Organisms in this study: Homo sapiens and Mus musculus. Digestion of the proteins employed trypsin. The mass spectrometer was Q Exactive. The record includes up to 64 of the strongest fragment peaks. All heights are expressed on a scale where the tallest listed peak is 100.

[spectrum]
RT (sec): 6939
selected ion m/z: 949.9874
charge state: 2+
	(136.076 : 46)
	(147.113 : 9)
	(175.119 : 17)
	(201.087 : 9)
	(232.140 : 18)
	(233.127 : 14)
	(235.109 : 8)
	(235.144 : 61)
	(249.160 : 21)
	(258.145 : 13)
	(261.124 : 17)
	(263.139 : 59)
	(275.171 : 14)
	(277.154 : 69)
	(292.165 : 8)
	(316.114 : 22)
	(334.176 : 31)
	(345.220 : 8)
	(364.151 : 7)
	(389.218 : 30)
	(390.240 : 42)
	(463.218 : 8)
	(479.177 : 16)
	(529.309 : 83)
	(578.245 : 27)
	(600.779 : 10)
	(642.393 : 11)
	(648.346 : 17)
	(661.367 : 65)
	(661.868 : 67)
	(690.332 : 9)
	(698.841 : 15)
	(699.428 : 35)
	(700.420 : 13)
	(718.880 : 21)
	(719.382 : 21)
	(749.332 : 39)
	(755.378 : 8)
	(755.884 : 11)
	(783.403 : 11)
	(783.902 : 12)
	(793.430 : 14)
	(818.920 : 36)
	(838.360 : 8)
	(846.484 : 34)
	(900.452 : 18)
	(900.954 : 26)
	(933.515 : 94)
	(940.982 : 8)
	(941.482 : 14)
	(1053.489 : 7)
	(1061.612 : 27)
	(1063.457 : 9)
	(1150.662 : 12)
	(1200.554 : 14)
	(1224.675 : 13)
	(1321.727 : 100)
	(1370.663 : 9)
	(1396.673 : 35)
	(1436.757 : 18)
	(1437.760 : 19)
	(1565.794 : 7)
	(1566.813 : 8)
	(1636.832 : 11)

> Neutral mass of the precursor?
With 1.00728 as the proton mass, (m/z − 1.00728) × 2 = 1897.960 Da.

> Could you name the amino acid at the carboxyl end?
It is arginine (R).

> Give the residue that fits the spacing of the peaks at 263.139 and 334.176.
The residue mass of alanine (A) is 71.037, which matches the gap of 71.037.

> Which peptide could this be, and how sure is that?
VYAEDPYKSFGLPSIGR (almost certain)

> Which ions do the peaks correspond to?
136.076 → imm(Y)
175.119 → y1
201.087 → internal AE
232.140 → y2
233.127 → internal PY-CO
235.109 → internal YA
235.144 → a2
258.145 → internal SIG
261.124 → internal PY
263.139 → b2
292.165 → internal YK
316.114 → internal AED
334.176 → b3
345.220 → y3
364.151 → internal YAE
389.218 → internal PYK
463.218 → b4
479.177 → internal YAED
529.309 → y5
578.245 → b5
600.779 → b10++
642.393 → y6
661.367 → y12++
661.868 → y12++ isotope
718.880 → y13++
719.382 → y13++ isotope
783.403 → y14++
783.902 → y14++ isotope
818.920 → y15++
838.360 → b7
846.484 → y8
900.452 → y16++
900.954 → y16++ isotope
933.515 → y9
940.982 → parent-H2O++
941.482 → parent-H2O++ isotope
1053.489 → b9
1061.612 → y10
1200.554 → b10
1224.675 → y11
1321.727 → y12
1370.663 → b12
1436.757 → y13
1437.760 → y13 isotope
1565.794 → y14
1636.832 → y15